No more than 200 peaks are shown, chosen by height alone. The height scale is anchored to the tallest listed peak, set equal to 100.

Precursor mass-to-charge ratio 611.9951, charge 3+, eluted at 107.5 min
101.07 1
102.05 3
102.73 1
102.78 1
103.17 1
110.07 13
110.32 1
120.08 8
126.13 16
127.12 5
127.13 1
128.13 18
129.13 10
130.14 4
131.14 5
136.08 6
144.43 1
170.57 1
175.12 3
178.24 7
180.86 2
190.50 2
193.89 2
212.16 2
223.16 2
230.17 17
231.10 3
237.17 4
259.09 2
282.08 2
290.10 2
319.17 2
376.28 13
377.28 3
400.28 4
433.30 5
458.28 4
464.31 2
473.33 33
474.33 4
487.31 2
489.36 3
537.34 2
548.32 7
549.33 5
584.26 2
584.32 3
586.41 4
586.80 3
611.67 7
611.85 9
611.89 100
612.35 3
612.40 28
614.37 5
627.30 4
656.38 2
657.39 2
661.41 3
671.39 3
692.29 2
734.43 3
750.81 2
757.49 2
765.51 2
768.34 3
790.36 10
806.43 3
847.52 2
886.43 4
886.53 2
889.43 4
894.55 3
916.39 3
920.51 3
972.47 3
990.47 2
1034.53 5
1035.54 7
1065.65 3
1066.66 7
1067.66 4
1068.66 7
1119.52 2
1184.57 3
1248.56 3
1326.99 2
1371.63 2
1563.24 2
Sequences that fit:
1. (tmt)-M(ox)YSYVTEELPK(tmt) (0.99)
Modified residues: a TMT 6/10/11-plex tag on the N-terminus, oxidation on M1 and a TMT 6/10/11-plex tag on K11
Calculated mass: 1832.9636 Da
Intensity explained: 34%
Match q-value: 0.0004
Source protein: S-formylglutathione hydrolase (ESD, A0ABI7ZFB1)
Protein's organism: Felis catus
Neutral mass: 1832.963 Da
Order taken from the database: M1-S3
Assignments: 473.33 is y2+ | 128.13 is reporter | 230.17 is tag ion | 126.13 is reporter | 376.28 is y1+ | 790.36 is b4+ | 129.13 is reporter | 136.08 is imm(Y) | 127.12 is reporter | 131.14 is reporter | 889.43 is b5+ | 586.41 is y3+ | 237.17 is y2++ | 130.14 is reporter | 474.33 is y2+ 13C | 627.30 is b3+ | 102.05 is imm(E) | 972.47 is b6-H2O+ | 1184.57 is b8-CH4SO+ | 1248.56 is b8+ | 377.28 is y1+ 13C | 990.47 is b6+ | 1119.52 is b7+ | 127.13 is reporter

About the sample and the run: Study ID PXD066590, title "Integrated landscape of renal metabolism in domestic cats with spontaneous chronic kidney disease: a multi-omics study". The sample under study is from Felis catus. The sample: material: kidney medulla. Protein cleavage by trypsin. The data come from Orbitrap Fusion Lumos.